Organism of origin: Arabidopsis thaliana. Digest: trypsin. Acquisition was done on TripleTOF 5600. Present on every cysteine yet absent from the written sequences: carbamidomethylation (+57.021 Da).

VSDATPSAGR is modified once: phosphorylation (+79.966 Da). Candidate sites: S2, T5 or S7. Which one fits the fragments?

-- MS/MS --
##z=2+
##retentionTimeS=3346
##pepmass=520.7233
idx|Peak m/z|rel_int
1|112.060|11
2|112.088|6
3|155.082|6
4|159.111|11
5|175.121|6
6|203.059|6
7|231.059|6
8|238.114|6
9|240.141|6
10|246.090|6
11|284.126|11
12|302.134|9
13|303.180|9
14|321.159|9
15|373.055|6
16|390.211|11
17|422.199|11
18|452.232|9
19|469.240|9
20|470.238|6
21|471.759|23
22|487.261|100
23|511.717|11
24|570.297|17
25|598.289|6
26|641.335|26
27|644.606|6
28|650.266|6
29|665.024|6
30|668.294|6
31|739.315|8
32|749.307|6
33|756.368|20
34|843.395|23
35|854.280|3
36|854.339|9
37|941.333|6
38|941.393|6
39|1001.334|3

Looking at y4 at 390.211 and y5 at 487.261, the match is with T5, not with S7. On the basis of b3 at 302.134, y7 at 739.315 and y8 at 854.339, the site that fits is T5, not S2. T5 bears the modification, and the peptide is VSDAT[+79.9663]PSAGR.

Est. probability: 99%
Peak assignments: 487.261 = y5 | 641.335 = y7-H3PO4 | 843.395 = y9-H3PO4 | 756.368 = y8-H3PO4 | 570.297 = y6-H3PO4 | 159.111 = a2 | 284.126 = b3-H2O | 390.211 = y4 | 422.199 = y9-H3PO4(2+) | 511.717 = precursor-H2O(2+) | 302.134 = b3 | 303.180 = y3 | 854.339 = y8 | 739.315 = y7 | 112.088 = immonium R-NH3 | 175.121 = y1 | 470.238 = y5-NH3 | 650.266 = y6-H2O